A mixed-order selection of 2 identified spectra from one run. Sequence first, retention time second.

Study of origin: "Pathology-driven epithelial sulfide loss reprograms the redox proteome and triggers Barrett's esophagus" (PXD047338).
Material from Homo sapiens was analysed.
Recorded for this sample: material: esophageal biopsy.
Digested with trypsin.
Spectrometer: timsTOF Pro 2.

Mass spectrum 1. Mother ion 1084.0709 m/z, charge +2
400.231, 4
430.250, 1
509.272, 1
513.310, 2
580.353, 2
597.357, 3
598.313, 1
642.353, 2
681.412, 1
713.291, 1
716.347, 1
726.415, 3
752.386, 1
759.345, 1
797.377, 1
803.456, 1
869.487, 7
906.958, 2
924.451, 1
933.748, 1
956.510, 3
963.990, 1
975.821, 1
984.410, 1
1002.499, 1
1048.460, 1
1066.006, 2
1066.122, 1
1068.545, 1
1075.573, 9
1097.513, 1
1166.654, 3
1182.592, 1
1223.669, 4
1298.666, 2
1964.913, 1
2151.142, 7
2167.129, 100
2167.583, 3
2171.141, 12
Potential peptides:
1. QLLLEEW[Dioxidation]GPLSGGLELPQR (prob. 90%)
Interpreted peaks: y3 (400.23); y4 (513.31); b5 (597.36); y5 (642.35); b6 (726.42); y8 (869.49); y16 2+ (906.96); y9 (956.51); parent-NH3 2+ (1075.57); y11 (1166.65); y12 (1223.67); b11 (1298.67); parent (2167.13)
RT: 125.8 min

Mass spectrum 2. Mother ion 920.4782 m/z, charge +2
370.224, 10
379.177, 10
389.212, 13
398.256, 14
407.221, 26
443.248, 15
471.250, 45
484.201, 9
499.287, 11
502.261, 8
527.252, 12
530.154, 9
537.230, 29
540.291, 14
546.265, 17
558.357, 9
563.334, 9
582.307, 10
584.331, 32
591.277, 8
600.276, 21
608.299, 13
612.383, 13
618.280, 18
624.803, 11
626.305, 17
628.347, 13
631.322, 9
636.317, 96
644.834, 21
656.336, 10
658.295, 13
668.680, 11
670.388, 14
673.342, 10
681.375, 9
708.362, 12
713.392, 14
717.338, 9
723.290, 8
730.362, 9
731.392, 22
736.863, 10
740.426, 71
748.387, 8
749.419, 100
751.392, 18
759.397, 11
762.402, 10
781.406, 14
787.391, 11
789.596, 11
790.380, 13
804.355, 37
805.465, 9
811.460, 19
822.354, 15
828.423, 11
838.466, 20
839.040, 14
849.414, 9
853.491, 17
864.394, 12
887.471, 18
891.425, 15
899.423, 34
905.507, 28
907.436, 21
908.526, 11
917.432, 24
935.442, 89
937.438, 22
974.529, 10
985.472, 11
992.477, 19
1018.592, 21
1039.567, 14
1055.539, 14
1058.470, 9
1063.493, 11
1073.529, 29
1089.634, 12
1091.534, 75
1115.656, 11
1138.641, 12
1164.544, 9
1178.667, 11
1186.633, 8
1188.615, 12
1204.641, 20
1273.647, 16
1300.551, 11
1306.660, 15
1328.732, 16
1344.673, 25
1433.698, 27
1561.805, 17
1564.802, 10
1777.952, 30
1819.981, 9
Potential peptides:
1. GFSSGTVDALGVLTGAQLF (prob. 99%)
Interpreted peaks: y3 (407.22); b6 (537.23); b7-H2O (618.28); y7 (749.42); b9-H2O (804.36); b9 (822.35); y9 (905.51); b10-H2O (917.43); b10 (935.44); b11 (992.48); y10 (1018.59); b12-H2O (1073.53); y11 (1089.63); b12 (1091.53); b13-H2O (1186.63); b13 (1204.64); b15-H2O (1344.67); b17 (1561.81)
RT: 148.5 min